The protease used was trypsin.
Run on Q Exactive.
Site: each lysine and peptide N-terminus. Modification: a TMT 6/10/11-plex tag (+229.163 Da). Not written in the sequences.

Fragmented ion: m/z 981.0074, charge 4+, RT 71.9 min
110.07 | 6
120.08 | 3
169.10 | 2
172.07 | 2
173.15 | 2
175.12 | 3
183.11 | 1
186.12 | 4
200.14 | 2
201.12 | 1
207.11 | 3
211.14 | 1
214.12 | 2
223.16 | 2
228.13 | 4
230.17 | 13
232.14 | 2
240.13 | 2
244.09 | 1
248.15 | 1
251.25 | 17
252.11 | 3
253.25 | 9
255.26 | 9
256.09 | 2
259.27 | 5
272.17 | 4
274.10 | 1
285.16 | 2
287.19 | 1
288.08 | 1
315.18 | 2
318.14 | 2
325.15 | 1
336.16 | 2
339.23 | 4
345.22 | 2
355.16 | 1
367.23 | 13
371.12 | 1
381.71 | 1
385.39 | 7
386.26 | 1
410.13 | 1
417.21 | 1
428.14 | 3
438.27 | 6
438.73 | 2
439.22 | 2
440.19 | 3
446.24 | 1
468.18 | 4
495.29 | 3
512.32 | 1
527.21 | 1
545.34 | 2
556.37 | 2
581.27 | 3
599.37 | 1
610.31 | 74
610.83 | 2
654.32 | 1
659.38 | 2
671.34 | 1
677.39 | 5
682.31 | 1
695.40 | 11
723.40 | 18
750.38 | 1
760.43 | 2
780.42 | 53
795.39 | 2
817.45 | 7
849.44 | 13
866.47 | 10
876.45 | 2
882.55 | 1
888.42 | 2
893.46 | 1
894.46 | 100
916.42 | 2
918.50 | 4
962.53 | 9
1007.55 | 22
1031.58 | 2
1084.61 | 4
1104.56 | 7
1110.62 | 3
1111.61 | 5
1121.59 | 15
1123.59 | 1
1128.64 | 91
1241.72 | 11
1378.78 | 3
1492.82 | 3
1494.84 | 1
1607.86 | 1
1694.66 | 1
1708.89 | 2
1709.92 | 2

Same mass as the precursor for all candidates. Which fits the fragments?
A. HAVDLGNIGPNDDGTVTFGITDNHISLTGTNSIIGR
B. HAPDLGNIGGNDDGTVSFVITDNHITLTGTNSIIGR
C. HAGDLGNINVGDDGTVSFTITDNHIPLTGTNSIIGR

Select C (HAGDLGNINVGDDGTVSFTITDNHIPLTGTNSIIGR).

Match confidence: 99%
Ions assigned:
ion	m/z
y1	175.12
y2	232.14
y3	345.22
y5	545.34
y6	659.38
y7	760.43
y8	817.45
y9	918.50
y10	1031.58
y11	1128.64
y12	1241.72
y13	1378.78
y14	1492.82
y15	1607.86
y16	1708.89
y32(3+)	1104.56
b1	367.23
b2	438.27
b3	495.29
b3(2+)	248.15
b4	610.31
b5	723.40
b6	780.42
b7	894.46
b8	1007.55
b9	1121.59
b10(2+)	610.83
y11-H2O	1110.62
y11-NH3	1111.61
b6-H2O(2+)	381.71
b7-H2O	876.45
b7-H2O(2+)	438.73
b7-NH3(2+)	439.22
a1	339.23
a5	695.40
a7	866.47
internal-GN	172.07
internal-TV-H2O	183.11
internal-NV-CO	186.12
internal-NI-CO	200.14
internal-TV	201.12
internal-IP	211.14
internal-NV	214.12
internal-NI	228.13
internal-AGD	244.09
internal-NH	252.11
internal-DGT-H2O	256.09
internal-DGT	274.10
internal-LGN	285.16
internal-GDD	288.08
internal-SFT-H2O	318.14
internal-SFT	336.16
internal-TDNH	468.18
H immonium	110.07
F immonium	120.08
whole tag	230.17